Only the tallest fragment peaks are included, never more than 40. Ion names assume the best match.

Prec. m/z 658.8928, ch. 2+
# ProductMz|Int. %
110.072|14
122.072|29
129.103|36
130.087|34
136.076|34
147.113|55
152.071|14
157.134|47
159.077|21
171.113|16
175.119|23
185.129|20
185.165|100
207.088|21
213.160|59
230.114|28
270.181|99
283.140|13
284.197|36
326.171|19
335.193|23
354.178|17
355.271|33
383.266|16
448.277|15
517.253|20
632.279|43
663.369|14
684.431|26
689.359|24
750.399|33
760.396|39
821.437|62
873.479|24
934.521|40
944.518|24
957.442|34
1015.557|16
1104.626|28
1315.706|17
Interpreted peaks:
y1	147.113
y3	335.193
y4	448.277
y6	663.369
y7	750.399
y8	821.437
y9	934.521
y11	1104.626
b2	213.160
b3	270.181
b4	383.266
y1-H2O	129.103
y1-NH3	130.087
a2	185.165
a4	355.271
int. IA-CO	157.134
int. AS	159.077
int. LG	171.113
int. IA	185.129
int. LGL	284.197
Peptide: VLGLIASSQLTSK, probability 99%
Mods: none
Molecular formula: C58H105N15O19
Monoisotopic mass: 1315.7711 Da
Explained intensity: 62%
Species: Spodoptera frugiperda
Neutral mass: 1315.771 Da
Order not fixed by the main ion series: V1-L2, S8-Q9, T11-S12

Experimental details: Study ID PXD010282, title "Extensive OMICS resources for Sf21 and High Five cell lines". Species listed for the study: Spodoptera frugiperda and Trichoplusia ni. Conditions of this sample: strain: Sf21; material: cells; extract: tryptic peptides, high pH reversed-phase prefractionated; method: MaxQuant Andromeda peak list, HCD FTMS. The protease used was trypsin. Peaks come from MaxQuant's processed lists, in which most multiply charged fragments are given as 1+.